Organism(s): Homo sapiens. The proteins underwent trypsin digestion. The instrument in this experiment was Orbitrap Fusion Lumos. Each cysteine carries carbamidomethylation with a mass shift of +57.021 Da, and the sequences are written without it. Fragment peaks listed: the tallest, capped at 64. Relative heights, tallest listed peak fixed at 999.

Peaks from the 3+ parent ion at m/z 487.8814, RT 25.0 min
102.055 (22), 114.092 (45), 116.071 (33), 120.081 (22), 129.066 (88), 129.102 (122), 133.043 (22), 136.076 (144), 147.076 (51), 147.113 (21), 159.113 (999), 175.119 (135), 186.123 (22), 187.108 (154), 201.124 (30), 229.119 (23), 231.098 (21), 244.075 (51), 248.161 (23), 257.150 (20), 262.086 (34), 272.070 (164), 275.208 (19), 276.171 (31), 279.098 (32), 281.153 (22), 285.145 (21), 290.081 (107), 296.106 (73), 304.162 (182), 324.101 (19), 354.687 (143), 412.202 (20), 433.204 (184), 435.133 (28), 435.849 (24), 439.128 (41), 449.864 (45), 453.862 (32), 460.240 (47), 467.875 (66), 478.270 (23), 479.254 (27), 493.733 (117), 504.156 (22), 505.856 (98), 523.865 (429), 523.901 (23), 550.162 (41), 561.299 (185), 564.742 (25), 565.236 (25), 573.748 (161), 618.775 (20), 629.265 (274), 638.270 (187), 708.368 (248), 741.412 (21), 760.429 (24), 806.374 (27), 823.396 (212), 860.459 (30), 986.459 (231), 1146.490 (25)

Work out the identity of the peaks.
y1 +R = 175.119, y2 +E = 304.162, y3 +E = 433.204, y4 +K = 561.299, y4++ = 281.153, y5 +F = 708.368, y5++ = 354.687, y6 +D = 823.396, y6++ = 412.202, y7 +Y = 986.459, y7++ = 493.733, y8 +C = 1146.490, y8++ = 573.748, y9++ +E = 638.270, b2 +SV = 187.108, y6-NH3 = 806.374, y8-H2O++ = 564.742, y8-NH3++ = 565.236, y9-H2O++ = 629.265, a2 = 159.113, int. VE-CO = 201.124, int. VE = 229.119, int. EC-CO = 262.086, int. EC-H2O = 272.070, int. FK = 276.171, int. YD = 279.098, int. EC = 290.081, int. CY-CO = 296.106, int. CY = 324.101, int. CYD = 439.128, Imm-E = 102.055, Imm-F = 120.081, Imm-C(cam) = 133.043, Imm-Y = 136.076

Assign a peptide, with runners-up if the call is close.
{"SVECYDFKEER": 0.99}

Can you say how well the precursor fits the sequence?
The calculated m/z is 487.8820, so the error is -1.2 ppm.